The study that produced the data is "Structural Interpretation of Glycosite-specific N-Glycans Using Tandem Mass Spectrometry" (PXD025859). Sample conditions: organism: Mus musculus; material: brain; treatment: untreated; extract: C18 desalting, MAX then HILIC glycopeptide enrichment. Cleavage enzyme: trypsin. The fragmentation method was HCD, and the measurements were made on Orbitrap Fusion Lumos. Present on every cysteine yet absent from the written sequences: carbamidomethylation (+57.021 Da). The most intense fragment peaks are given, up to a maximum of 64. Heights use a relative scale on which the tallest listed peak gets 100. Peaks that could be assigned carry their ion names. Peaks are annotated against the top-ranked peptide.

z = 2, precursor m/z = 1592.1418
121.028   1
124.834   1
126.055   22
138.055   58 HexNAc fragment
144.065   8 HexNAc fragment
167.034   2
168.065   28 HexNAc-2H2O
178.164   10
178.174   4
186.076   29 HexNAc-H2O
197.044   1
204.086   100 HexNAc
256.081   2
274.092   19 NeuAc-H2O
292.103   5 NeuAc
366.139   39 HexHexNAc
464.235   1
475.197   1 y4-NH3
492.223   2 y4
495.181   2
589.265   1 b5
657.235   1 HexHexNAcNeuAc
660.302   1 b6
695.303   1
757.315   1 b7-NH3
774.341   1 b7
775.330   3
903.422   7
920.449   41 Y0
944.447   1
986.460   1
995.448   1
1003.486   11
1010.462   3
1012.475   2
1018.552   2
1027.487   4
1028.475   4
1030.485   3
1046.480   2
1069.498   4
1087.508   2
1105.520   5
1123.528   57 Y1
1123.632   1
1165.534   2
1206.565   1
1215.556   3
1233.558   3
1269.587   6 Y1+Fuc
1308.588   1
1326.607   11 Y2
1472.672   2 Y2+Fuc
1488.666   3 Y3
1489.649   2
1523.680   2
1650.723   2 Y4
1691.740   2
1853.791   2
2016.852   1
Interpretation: LSVECAN(HexNAc5Hex5Fuc1NeuAc1)K
Confidence in the match: high, 90%
PTMs: an N-glycan of composition HexNAc5Hex5Fuc1NeuAc1 on N7
Molecular formula: C124H207N17O76S
Share of listed intensity explained: 77%
Bonds covered: 4 of 7
Taxon: Mus musculus